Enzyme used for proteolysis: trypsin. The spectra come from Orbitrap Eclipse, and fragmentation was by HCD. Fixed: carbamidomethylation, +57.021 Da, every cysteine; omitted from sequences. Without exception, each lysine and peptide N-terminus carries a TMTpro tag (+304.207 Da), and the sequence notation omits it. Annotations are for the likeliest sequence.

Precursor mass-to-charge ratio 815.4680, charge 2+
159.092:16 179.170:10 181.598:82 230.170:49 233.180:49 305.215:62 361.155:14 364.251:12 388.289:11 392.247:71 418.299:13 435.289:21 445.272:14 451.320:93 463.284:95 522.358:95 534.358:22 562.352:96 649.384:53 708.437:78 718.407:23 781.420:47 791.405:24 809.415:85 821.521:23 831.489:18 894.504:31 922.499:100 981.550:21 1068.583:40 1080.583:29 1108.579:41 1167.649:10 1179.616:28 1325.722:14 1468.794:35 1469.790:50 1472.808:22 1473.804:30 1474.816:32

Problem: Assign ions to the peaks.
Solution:
159.092	imm W
305.215	tag ion
361.155	internal SCL
364.251	a1
392.247	b1
435.289	a2
445.272	b2-18
451.320	y1
463.284	b2
522.358	y2
534.358	a3
562.352	b3
649.384	b4
708.437	y3
781.420	a5
791.405	b5-18
809.415	b5
821.521	y4
894.504	a6
922.499	b6
981.550	y5
1068.583	y6
1080.583	a7
1108.579	b7
1167.649	y7
1179.616	b8

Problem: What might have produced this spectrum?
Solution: SAVSCLWAK
Match confidence: 0.99

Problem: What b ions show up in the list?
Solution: b1, b2, b3, b4, b5, b6, b7 and b8.

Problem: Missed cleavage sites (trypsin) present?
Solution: No missed sites.

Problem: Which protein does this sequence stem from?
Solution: Hemoglobin subunit beta-2 (Hbb-b2, P02089), residues 10 to 18 (shared; other genes: 1).

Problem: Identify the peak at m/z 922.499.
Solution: Identity of m/z 922.499: b6 - the first 6 residues (SAVSCL), charge 1+.